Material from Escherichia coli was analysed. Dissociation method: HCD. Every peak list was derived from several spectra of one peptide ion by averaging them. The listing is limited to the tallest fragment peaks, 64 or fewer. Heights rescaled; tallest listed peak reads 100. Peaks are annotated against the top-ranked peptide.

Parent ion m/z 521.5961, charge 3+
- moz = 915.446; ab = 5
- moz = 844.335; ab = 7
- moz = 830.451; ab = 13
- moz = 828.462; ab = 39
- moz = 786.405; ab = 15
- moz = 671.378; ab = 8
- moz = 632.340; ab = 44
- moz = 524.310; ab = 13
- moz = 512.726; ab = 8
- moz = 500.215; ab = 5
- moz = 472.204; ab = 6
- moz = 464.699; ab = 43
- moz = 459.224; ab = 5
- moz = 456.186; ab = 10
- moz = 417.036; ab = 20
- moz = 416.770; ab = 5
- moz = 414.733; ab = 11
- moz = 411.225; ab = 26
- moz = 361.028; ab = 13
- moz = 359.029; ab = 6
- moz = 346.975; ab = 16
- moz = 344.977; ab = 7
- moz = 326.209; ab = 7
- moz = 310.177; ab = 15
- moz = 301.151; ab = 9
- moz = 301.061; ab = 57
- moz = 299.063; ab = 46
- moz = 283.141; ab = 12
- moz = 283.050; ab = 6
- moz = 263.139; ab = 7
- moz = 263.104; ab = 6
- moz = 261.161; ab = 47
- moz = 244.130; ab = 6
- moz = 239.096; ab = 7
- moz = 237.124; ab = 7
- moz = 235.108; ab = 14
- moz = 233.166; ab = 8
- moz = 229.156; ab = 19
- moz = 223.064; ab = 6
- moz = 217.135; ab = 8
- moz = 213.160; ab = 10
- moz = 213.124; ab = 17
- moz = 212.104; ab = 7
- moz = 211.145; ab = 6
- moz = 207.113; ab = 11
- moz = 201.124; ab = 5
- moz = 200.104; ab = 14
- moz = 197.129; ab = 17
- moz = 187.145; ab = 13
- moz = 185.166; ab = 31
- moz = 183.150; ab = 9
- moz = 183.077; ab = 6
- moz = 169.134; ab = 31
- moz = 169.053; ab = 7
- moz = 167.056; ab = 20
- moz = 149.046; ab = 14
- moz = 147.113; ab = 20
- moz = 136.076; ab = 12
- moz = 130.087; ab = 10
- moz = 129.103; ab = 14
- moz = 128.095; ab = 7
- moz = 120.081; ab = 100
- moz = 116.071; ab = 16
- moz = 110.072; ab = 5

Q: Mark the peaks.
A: 147.113 (y1 +K), 310.177 (y2 +Y), 411.225 (y3 +T), 524.310 (y4 +I), 671.378 (y5 +F), 786.405 (y6 +D), 915.446 (y7 +E), 200.104 (b2 +AQ), 301.151 (b3 +T), 129.103 (y1-H2O), 130.087 (y1-NH3), 183.077 (b2-NH3), 283.141 (b3-H2O), 120.081 (immonium F), 136.076 (immonium Y)

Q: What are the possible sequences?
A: AQTISFEDFITYK
Certainty: 99%
Other possibilities: none in contention